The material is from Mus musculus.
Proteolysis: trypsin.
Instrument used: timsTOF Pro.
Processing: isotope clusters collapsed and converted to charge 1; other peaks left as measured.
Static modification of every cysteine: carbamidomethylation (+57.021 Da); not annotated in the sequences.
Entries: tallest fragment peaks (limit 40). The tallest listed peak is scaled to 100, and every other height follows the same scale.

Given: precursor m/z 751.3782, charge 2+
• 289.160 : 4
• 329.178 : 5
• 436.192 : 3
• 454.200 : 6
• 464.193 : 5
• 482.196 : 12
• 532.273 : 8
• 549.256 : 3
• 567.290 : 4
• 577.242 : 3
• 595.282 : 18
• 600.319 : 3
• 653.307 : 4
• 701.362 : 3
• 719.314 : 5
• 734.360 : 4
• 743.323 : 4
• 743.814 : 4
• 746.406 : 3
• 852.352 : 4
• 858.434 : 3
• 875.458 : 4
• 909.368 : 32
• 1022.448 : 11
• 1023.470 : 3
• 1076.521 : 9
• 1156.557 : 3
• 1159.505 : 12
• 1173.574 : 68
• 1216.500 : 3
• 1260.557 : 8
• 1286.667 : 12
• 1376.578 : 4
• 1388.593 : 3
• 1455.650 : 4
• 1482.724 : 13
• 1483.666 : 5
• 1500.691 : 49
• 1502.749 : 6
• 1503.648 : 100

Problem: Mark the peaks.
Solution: 532.273 (y(4)), 746.406 (y(6)), 875.458 (y(7)), 1076.521 (y(9)), 1173.574 (y(10)), 1286.667 (y(11)), 329.178 (b(3)), 858.434 (y(7)-NH3), 1156.557 (y(10)-NH3)

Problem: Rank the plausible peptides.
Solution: NTLPSNETIQQEK, high